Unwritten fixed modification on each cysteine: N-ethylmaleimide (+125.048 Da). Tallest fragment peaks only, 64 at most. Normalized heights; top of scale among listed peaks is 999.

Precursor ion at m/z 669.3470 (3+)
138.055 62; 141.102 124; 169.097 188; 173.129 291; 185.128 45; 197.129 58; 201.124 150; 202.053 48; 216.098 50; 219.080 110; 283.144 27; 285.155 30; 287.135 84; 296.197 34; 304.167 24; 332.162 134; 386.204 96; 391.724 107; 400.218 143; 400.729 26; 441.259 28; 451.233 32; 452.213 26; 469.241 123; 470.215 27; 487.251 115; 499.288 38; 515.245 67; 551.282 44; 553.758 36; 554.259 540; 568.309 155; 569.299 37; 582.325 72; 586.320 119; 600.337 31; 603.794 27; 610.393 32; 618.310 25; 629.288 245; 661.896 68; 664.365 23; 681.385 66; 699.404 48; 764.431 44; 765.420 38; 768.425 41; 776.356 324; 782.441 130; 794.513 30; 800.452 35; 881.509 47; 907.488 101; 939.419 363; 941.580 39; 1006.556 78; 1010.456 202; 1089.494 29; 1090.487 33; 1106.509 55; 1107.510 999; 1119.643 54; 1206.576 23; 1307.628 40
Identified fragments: y1 at 185.128, y3 at 400.218, y4 at 515.245, y5 at 629.288, y6 at 776.356, y7 at 939.419, y7++ at 470.215, y8 at 1010.456, y9 at 1107.510, y9++ at 554.259, y10 at 1206.576, y10++ at 603.794, y11 at 1307.628, b2 at 201.124, b5 at 487.251, b6 at 586.320, b7 at 699.404, b8 at 800.452, y9-H2O at 1089.494, y9-NH3 at 1090.487, b5-H2O at 469.241, b6-H2O at 568.309, b8-H2O at 782.441, b9-H2O at 881.509, a2 at 173.129, int. PA-CO at 141.102, int. PA at 169.097, int. VP at 197.129, int. TN at 216.098, int. NAV at 285.155, int. TNA at 287.135, int. PAY at 332.162, int. VTNA at 386.204
Match: TVTNAVITVPAYFNDSQR[Label:13C(6)15N(4)] (prob. 0.99)
Elemental formula: C82[13C]6H138N20[15N]4O29; Explained intensity: 77%; Bond coverage: 13 of 17; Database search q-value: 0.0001; Source protein: Heat shock 70 kDa protein cognate 4 (Hsc70-4, P11147); Residues: 138-155; Neutral mass: 2005.019 Da; Order not shown by the fragments: T1-V2, T3-A5, S16-Q17

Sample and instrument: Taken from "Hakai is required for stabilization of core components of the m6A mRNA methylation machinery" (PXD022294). Origin (species): Drosophila melanogaster. Sample details: strain: S2R+; material: cells; silac mix: Hakai knockdown (heavy) vs lacZ control knockdown (light), forward. Peptides were produced with trypsin as the protease. The instrument in this experiment was Q Exactive Plus; ions were fragmented by HCD.